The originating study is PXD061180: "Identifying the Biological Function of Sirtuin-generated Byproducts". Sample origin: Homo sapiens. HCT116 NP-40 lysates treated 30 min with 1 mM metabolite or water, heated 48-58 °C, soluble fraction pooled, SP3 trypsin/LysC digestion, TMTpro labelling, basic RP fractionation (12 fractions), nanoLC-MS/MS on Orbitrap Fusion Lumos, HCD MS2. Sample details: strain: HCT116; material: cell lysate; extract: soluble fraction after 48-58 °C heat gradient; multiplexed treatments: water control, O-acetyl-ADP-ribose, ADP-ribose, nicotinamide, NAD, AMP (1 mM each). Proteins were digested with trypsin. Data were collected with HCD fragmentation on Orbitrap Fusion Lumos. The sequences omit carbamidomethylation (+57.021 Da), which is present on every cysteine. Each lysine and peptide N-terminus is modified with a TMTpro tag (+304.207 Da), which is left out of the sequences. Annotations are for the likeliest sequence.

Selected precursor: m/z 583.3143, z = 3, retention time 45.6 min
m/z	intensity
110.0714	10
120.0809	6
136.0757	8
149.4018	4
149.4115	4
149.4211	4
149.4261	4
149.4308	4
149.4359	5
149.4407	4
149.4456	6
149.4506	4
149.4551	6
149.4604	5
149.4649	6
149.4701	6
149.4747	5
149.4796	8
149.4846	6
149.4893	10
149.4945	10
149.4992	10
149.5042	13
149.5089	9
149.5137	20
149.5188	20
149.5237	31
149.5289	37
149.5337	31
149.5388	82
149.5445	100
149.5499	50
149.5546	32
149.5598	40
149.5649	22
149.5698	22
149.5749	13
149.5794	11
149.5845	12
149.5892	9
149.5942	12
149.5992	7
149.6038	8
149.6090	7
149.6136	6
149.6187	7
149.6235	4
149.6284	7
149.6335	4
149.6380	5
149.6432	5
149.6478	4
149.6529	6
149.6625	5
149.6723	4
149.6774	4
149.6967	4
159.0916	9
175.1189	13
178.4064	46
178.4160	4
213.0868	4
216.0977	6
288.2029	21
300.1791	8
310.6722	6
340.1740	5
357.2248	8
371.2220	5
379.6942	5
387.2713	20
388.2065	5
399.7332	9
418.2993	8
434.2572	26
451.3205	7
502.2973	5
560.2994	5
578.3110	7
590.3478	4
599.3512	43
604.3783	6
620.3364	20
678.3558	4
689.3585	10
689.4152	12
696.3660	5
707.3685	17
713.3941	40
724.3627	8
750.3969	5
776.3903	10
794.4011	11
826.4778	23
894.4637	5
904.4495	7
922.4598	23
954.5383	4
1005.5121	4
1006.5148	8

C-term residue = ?
That is arginine (R).

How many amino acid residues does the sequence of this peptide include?
Number of residues: 12.

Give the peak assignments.
y1 = 175.12, y3 = 387.27, y4 = 502.30, y5 = 599.35, y5²⁺ = 300.18, y6 = 713.39, y7 = 826.48, y8 = 954.54, b1 = 434.26, b2 = 620.34, b3 = 707.37, b4 = 794.40, b5 = 922.46, y6-NH3 = 696.37, b3-H2O = 689.36, b4-H2O = 776.39, b5-H2O = 904.45, a5 = 894.46, W immonium = 159.09

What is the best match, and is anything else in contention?
EWSSQINPDLVR
Conf.: near certain

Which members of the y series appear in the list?
y1, y3, y4, y5, y6, y7 and y8.

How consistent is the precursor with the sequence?
Compared with the calculated m/z (583.3148), the error amounts to -0.8 ppm.